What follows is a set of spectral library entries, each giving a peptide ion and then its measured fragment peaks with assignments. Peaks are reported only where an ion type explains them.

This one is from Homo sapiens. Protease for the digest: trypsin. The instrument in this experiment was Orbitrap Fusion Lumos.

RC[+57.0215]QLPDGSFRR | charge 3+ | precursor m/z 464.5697
112.087 : 0.03 imm R-NH3
120.081 : 0.04 imm F
157.108 : 0.02 y1-H2O
175.119 : 0.16 y1
213.087 : 0.03 int. PD
223.102 : 0.04 b3 2+
239.648 : 0.03 y3 2+
274.650 : 0.03 y4-NH3 2+
283.164 : 0.02 y4 2+
289.097 : 0.02 int. C[+57.0215]Q
300.112 : 0.02 b2-NH3
302.670 : 0.03 y5-H2O 2+
303.162 : 0.03 y5-NH3 2+
311.675 : 1.00 y5 2+
317.139 : 0.05 b2
369.191 : 0.03 y6 2+
409.202 : 0.03 y7-NH3 2+
417.203 : 0.02 a3
417.715 : 0.05 y7 2+
445.198 : 0.22 b3
458.569 : 0.04 parent-H2O 3+
458.896 : 0.20 parent-NH3 3+
461.261 : 0.04 y3-NH3
474.258 : 0.02 y8 2+
530.286 : 0.10 a4
541.256 : 0.05 b4-NH3
548.294 : 0.02 y4-NH3
558.281 : 0.11 b4
605.318 : 0.07 y5-NH3
609.296 : 0.05 b10 2+
618.302 : 0.11 y10 2+
622.343 : 0.03 y5
720.344 : 0.08 y6-NH3
737.366 : 0.02 y6
753.336 : 0.08 b6-NH3
770.362 : 0.30 b6
817.395 : 0.06 y7-NH3
834.425 : 0.02 y7
How sure: 99%

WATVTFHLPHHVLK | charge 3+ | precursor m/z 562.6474
110.072 : 0.61 imm H
129.102 : 0.16 y1-H2O
147.113 : 0.22 y1
159.092 : 1.00 imm W
173.129 : 0.17 int. TV-CO
201.124 : 0.10 int. TV
230.129 : 0.35 a2
235.119 : 0.11 int. PH
237.135 : 0.10 int. HV
251.151 : 0.18 int. HL
258.124 : 0.31 b2
260.197 : 0.24 y2
359.266 : 0.10 y3
386.183 : 0.14 int. TFH
496.324 : 0.22 y4
556.973 : 0.21 parent-NH3 3+
557.305 : 0.32 parent-NH3 3+ 13C
564.328 : 0.10 y9 2+
584.331 : 0.19 int. PHHVL
614.852 : 0.19 y10 2+
615.355 : 0.23 y10 2+ 13C
633.387 : 0.10 y5
664.390 : 0.18 y11 2+
714.910 : 0.44 y12 2+
730.437 : 0.93 y6
750.431 : 0.33 y13 2+
750.929 : 0.38 y13 2+ 13C
770.420 : 0.15 b13 2+
843.521 : 0.26 y7
980.580 : 0.18 y8
How sure: 99%

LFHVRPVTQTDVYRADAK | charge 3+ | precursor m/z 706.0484
110.071 : 0.27 imm H
120.081 : 0.21 imm F
129.102 : 0.21 y1-H2O
130.086 : 0.11 y1-NH3
147.113 : 0.22 y1
200.140 : 0.06 y2-H2O
201.124 : 0.07 y2-NH3
218.150 : 0.84 y2
233.165 : 0.46 a2
237.135 : 0.06 int. HV
261.160 : 0.08 b2
285.134 : 0.12 int. FH
380.209 : 0.06 b3-H2O
398.219 : 0.46 b3
411.728 : 0.09 y7 2+
530.808 : 0.06 b9-H2O 2+
619.331 : 0.62 y16 3+
647.849 : 0.14 b11 2+
668.352 : 0.21 y17 3+
668.689 : 0.32 y17 3+ 13C
700.047 : 0.07 parent-H2O 3+
700.376 : 0.19 parent-NH3 3+
723.379 : 0.17 y6
810.429 : 0.28 y14 2+
822.449 : 0.22 y7
851.456 : 0.12 y15-NH3 2+
859.964 : 0.63 y15 2+
919.489 : 0.12 y16-H2O 2+
919.984 : 0.20 y16-NH3 2+
928.494 : 0.77 y16 2+
928.994 : 0.96 y16 2+ 13C
937.476 : 0.24 y8
949.999 : 1.00 b16 2+
1002.026 : 0.17 y17 2+
1038.521 : 0.24 y9
1294.692 : 0.07 b11
How sure: 98%